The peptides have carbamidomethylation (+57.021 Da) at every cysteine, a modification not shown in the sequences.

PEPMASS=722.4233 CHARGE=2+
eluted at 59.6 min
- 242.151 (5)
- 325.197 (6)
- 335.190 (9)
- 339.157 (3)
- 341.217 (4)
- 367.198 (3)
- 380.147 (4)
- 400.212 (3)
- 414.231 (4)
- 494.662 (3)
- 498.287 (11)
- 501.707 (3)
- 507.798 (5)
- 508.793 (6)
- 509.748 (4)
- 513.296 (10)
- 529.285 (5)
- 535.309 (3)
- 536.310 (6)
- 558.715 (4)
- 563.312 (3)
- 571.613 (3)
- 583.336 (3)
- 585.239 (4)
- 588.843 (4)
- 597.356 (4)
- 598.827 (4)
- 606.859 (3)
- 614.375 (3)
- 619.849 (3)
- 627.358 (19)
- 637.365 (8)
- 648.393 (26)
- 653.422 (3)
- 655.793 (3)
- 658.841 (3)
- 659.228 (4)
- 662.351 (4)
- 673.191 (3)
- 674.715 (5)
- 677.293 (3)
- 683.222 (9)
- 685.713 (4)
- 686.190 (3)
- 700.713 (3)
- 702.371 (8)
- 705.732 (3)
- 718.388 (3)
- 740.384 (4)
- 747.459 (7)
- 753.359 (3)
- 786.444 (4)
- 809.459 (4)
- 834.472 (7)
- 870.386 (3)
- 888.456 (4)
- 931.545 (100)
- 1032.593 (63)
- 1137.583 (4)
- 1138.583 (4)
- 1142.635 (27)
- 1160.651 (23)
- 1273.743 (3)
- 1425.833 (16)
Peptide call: AVIQTPSVLTVSTK
Estimated confidence: 0.99
PTMs: none
Formula: C64H114N16O21
Theoretical neutral mass: 1442.8344 Da
Mass error: -1.7 ppm
Bond coverage: 8 of 13
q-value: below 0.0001
Order not shown by the fragments: A1-V2, P6-S7, T10-V11, S12-K14
Peak assignments:
242.151 int IQ
335.190 y3
341.217 int VIQ
507.798 y10-18(2+)
535.309 y5
597.356 int PSVLTV
637.365 y12(2+)
648.393 y6
747.459 y7
931.545 y9
1032.593 y10
1142.635 y11-18
1160.651 y11
1273.743 y12

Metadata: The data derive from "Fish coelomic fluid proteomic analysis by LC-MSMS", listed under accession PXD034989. The digest was prepared with trypsin. Run on timsTOF Pro.